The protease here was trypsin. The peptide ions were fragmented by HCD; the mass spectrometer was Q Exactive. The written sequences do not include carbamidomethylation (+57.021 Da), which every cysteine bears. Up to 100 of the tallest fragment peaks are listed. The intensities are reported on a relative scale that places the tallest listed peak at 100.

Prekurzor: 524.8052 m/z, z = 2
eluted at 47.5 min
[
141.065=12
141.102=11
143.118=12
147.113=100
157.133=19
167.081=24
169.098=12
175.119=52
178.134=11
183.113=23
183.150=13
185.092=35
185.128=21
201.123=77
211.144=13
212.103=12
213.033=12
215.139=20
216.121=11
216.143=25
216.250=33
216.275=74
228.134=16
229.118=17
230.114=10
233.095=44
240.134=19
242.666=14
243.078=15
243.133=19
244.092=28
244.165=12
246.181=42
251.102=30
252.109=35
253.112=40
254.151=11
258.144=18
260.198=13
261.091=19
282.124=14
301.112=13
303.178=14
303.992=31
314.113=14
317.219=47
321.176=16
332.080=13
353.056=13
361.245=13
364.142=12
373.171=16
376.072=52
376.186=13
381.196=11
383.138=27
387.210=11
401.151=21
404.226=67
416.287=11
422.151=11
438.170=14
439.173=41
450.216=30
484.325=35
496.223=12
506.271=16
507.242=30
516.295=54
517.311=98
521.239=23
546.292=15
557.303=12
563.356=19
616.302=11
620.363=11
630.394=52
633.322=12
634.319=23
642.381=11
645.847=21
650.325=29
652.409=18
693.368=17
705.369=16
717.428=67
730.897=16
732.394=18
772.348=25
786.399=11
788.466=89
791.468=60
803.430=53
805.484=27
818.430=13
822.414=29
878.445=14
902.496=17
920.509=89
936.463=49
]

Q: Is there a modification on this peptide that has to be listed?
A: Nope.

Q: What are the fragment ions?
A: 147.113 is y1 +K | 246.181 is y2 +V | 317.219 is y3 +A | 416.287 is y4 +V | 563.356 is y5 +F | 791.468 is y7 +DI | 920.509 is y8 +E | 258.144 is b2 +KE | 373.171 is b3 +D | 633.322 is b5 +IF | 732.394 is b6 +V | 803.430 is b7 +A | 902.496 is b8 +V | 240.134 is b2-H2O | 616.302 is b5-NH3 | 786.399 is b7-NH3 | 516.295 is p-NH3 2+ | 376.186 is internal DIF

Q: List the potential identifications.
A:
#1 KEDIFVAVK [99%]

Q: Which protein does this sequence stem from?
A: Coatomer protein complex, subunit gamma 1 (COPG, Q0V888), residues 384 to 392 (shared; other genes: 1).